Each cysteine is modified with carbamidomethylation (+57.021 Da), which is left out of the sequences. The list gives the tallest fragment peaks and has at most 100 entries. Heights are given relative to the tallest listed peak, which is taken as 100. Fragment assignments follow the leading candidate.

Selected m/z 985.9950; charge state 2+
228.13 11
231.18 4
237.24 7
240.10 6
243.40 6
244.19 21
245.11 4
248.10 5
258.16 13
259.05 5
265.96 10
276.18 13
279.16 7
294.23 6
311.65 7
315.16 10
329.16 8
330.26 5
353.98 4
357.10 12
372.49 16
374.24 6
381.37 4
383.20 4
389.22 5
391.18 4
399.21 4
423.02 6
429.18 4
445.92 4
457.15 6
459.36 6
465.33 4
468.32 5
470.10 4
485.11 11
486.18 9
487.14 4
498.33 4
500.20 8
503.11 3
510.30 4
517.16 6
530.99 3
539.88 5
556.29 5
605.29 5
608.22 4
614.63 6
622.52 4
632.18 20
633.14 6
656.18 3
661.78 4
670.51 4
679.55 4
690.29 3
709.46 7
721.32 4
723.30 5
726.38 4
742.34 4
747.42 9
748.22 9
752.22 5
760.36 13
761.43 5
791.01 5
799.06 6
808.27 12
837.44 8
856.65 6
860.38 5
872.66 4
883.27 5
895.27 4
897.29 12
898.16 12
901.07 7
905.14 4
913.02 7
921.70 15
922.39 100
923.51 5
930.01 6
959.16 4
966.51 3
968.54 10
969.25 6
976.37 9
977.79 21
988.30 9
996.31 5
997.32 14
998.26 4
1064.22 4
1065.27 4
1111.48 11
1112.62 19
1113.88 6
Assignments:
mz,ion
632.18,b(6) or y(5)
760.36,y(6)
258.16,y(2)-H2O
276.18,y(2)
897.29,y(7)
357.10,b(4)
228.13,b(3)
485.11,b(5)
1111.48,y(9)
747.42,b(7)
329.16,a(4)
500.20,y(4)-NH3
517.16,y(4)
457.15,a(5)
761.43,y(6) isotope
389.22,y(3)
860.38,b(8)
742.34,y(6)-H2O
Ranking:
1. LGGEQFDIDVHKDQIEK	99%
Molecular formula: C86H135N23O30
Calculated monoisotopic mass: 1969.9745 Da
Precursor mass error: +0.5 ppm
Intensity explained: 22%
Bond coverage: 10 of 16
Organism: Bacillus subtilis

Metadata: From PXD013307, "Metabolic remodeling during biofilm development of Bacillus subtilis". Sample from Bacillus subtilis subsp. subtilis NCIB 3610 = ATCC 6051 = DSM 10. Conditions of this sample: strain: NCIB 3610; material: pellicle biofilm cells; time: 32 h. Peptides were generated by digestion with trypsin. Ion dissociation was performed by HCD. The fragment scans are low resolution (about ±0.5 m/z).